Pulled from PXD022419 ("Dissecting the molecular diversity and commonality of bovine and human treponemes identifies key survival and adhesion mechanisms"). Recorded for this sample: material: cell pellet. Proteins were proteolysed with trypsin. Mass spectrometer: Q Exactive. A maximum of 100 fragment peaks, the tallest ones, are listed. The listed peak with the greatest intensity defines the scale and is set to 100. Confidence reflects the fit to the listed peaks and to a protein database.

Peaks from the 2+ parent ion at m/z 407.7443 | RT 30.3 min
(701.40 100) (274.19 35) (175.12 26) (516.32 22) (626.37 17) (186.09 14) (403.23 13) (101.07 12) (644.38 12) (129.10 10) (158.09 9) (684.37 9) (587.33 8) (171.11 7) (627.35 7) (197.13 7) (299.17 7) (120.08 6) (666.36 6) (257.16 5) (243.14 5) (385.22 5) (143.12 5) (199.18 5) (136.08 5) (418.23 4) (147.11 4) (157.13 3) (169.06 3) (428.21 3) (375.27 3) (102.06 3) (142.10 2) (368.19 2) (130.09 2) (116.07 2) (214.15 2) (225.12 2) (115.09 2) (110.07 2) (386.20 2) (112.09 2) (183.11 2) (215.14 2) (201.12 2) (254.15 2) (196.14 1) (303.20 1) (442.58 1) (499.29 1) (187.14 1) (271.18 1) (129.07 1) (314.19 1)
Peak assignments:
y1	175.12
y2	274.19
y3	403.23
y4	516.32
y5	644.38
y6	701.40
b2	171.11
b3	299.17
y1-NH3	158.09
y2-NH3	257.16
y3-H2O	385.22
y3-NH3	386.20
y4-NH3	499.29
y5-H2O	626.37
y5-NH3	627.35
y6-NH3	684.37
a2	143.12
a3	271.18
int(GQ)	186.09
int(LE-CO)	215.14
int(LE-H2O)	225.12
int(LE)	243.14
int(GQLE)	428.21
imm. E	102.06
imm. R-NH3	112.09
Best candidate: IGQLEVR - 99%
Modified residues: none; Chemical formula: C35H63N11O11; Calculated monoisotopic mass: 813.4709 Da; Mass error: +3.9 ppm; Backbone bonds with an ion: 6 of 6; Protein match: Chromosome partition protein Smc (smc, A0A0B7GWL8)